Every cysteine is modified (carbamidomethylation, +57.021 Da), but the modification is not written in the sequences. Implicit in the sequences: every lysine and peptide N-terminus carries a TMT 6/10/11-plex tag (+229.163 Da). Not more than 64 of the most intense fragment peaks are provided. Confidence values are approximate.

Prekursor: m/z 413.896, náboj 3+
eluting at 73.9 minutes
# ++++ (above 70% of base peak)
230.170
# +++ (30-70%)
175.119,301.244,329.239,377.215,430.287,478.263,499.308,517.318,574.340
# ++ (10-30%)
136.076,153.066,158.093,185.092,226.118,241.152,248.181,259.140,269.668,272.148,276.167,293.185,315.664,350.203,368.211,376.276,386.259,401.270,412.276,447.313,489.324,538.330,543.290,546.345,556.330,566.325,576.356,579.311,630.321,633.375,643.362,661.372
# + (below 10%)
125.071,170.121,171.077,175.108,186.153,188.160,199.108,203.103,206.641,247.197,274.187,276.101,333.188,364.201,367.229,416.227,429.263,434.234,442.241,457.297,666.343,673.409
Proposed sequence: VTSGSTTTTR (very strong)
PTMs: only the fixed ones | Matched intensity: 63% | Backbone bonds with an ion: 9 of 9 | Protein: Fibrinogen alpha chain (FGA, P02671) | Residues: 449-458 | Protein's organism: Homo sapiens | Residues the ladder does not order: none
Ions assigned: 230.170 (tag ion) | 329.239 (b(1)) | 377.215 (y(3)) | 574.340 (b(4)) | 478.263 (y(4)) | 175.119 (y(1)) | 430.287 (b(2)) | 517.318 (b(3)) | 499.308 (b(3)-H2O) | 301.244 (a(1)) | 276.167 (y(2)) | 412.276 (b(2)-H2O) | 643.362 (b(5)-H2O) | 259.140 (y(2)-NH3) | 579.311 (y(5)) | 158.093 (y(1)-NH3) | 661.372 (b(5)) | 185.092 (int(TT-H2O)) | 489.324 (a(3)) | 546.345 (a(4)) | 633.375 (a(5)) | 556.330 (b(4)-H2O) | 203.103 (int(TT)) | 175.108 (int(TT-CO)) | 666.343 (y(6))

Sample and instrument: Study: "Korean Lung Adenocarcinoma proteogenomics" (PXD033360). Sample: Homo sapiens. Recorded for this sample: material: lung tissue; clinical group: never-smoker lung adenocarcinoma without EGFR or ALK alteration; extract: tryptic peptides, high-pH reversed-phase fraction, global proteome; fraction: 10. Protein digestion was performed with trypsin. Fragmentation by HCD; spectra measured on Q Exactive.